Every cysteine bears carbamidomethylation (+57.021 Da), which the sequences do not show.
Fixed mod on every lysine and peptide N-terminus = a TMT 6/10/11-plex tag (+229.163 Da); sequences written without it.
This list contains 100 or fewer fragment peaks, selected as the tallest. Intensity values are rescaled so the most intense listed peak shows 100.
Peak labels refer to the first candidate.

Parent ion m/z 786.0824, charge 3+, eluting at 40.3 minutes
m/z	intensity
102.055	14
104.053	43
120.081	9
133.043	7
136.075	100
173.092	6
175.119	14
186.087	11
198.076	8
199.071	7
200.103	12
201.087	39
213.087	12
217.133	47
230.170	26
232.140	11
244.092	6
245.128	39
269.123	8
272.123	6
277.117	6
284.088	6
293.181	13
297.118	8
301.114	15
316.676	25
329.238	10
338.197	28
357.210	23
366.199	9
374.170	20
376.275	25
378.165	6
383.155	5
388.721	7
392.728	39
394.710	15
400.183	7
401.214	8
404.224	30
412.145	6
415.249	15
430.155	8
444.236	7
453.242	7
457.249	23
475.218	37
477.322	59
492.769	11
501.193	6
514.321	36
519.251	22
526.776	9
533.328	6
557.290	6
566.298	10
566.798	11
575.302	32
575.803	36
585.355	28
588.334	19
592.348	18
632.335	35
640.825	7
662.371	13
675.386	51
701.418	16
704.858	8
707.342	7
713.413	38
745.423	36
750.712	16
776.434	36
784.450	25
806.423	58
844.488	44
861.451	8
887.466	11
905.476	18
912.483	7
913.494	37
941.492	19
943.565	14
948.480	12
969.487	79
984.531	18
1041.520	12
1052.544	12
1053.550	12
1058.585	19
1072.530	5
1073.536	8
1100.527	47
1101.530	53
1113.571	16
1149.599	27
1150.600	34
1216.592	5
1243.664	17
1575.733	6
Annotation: 175.119 = y1, 232.140 = y2, 404.224 = y4, 519.251 = y5, 632.335 = y6, 316.676 = y6++, 745.423 = y7, 844.488 = y8, 1058.585 = y10, 1243.664 = y12, 415.249 = b2, 514.321 = b3, 585.355 = b4, 713.413 = b5, 784.450 = b6, 913.494 = b7, 984.531 = b8, 1113.571 = b9, 272.123 = int(AEA), 301.114 = int(GQD), 400.183 = int(AQAE), 430.155 = int(EGQD), 102.055 = E immonium, 230.170 = whole tag
Rank 1: NAVAQAEAEGQDVVILDTAGR
Probability correct: 99%
Mods: only the fixed ones | Formula: C96[13C]4H167N28[15N]O36 | Protein: Signal recognition particle protein (ffh, A0A6P1ZKA0) | Position in protein: 174-194 | Species: Oceanidesulfovibrio marinus | Residues whose order the peaks leave open: N1-A2, G10-Q11, D12-V13, T18-A19

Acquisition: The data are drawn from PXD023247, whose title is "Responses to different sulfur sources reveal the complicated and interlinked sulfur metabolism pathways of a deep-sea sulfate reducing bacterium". The sample originates from Oceanidesulfovibrio marinus. Experimental condition: run type: fraction series; strain: CS1; material: cells. The proteins underwent trypsin digestion. Instrument and fragmentation method: Q Exactive Plus, HCD.